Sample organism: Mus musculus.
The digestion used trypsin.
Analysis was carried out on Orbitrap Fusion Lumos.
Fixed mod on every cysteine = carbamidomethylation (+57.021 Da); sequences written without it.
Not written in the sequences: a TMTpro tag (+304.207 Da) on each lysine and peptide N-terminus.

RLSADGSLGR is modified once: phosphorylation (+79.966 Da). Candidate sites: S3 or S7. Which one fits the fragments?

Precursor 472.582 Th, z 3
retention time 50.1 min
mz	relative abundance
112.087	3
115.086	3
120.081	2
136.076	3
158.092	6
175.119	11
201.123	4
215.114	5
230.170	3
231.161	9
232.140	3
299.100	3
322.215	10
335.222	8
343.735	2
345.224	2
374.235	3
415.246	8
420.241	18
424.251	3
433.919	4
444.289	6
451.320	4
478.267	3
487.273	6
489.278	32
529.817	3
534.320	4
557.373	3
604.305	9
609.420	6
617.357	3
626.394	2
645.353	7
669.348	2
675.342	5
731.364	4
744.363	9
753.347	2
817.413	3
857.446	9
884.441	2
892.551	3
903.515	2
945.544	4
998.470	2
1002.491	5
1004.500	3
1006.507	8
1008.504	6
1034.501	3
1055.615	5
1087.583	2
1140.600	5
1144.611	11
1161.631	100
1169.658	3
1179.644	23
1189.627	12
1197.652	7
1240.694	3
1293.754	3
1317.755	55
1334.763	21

The ion evidence from y5 at 489.278, y6 at 604.305 and y7 at 675.342 matches a modified S3 and not a modification on S7. With the modification at S3, the peptide reads RLS(+79.97)ADGSLGR.

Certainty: high, 99%
Peak annotations: y5 = 489.28, y1 = 175.12, b3-H3PO4²⁺ = 322.22, y9-H3PO4 = 857.45, b1²⁺ = 231.16, y8-H3PO4 = 744.36, y6 = 604.31, b5-H3PO4²⁺ = 415.25, y1-NH3 = 158.09, b7-H3PO4²⁺ = 487.27, y7 = 675.34, y2-NH3 = 215.11, y2 = 232.14, imm(R-NH3) = 112.09, b2-NH3 = 557.37, y3 = 345.22